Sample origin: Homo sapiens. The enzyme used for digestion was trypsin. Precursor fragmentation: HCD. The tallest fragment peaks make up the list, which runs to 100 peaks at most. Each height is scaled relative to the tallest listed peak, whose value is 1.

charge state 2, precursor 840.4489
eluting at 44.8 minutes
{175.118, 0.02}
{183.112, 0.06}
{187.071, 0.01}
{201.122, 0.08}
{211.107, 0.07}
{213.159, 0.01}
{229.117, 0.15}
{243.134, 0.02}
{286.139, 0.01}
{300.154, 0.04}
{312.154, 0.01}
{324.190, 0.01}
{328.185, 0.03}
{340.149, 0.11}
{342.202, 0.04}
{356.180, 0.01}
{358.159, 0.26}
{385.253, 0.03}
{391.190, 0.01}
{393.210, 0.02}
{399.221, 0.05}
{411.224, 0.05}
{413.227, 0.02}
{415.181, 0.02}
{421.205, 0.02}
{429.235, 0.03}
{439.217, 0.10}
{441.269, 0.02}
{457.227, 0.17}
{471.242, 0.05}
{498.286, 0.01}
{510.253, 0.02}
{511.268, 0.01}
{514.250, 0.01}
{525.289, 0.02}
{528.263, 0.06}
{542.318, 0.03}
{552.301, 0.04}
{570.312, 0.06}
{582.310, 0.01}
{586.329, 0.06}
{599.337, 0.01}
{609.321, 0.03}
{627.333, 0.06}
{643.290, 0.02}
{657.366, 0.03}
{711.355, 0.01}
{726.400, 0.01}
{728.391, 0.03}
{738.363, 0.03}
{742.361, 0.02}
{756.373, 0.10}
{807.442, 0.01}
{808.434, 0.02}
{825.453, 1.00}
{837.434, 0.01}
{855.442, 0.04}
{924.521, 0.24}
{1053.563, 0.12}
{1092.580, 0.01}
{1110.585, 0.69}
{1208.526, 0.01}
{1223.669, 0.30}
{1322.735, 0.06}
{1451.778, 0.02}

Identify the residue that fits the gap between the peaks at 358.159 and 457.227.
For a gap of 99.068, the match is valine (V), with residue mass 99.068.

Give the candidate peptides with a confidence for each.
* EVEVLGEVPAAGGSPLR - near certain, 99%

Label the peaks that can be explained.
175.118,y1
187.071,internal GE
201.122,a2
211.107,b2-H2O
213.159,internal VL
229.117,b2
286.139,internal GEV
300.154,internal LGE
324.190,internal EVL-H2O
328.185,internal VEV
340.149,b3-H2O
342.202,internal EVL
358.159,b3
385.253,y3
399.221,internal EVLG
413.227,y9²⁺
429.235,a4
439.217,b4-H2O
441.269,internal VEVL
457.227,b4
542.318,a5
552.301,b5-H2O
570.312,b5
586.329,y6
599.337,a6
609.321,b6-H2O
627.333,b6
657.366,y7
726.400,y15²⁺
738.363,b7-H2O
756.373,b7
807.442,y9-H2O
808.434,y9-NH3
825.453,y9
837.434,b8-H2O
855.442,b8
924.521,y10
1053.563,y11
1092.580,y12-H2O
1110.585,y12
1223.669,y13
1322.735,y14
1451.778,y15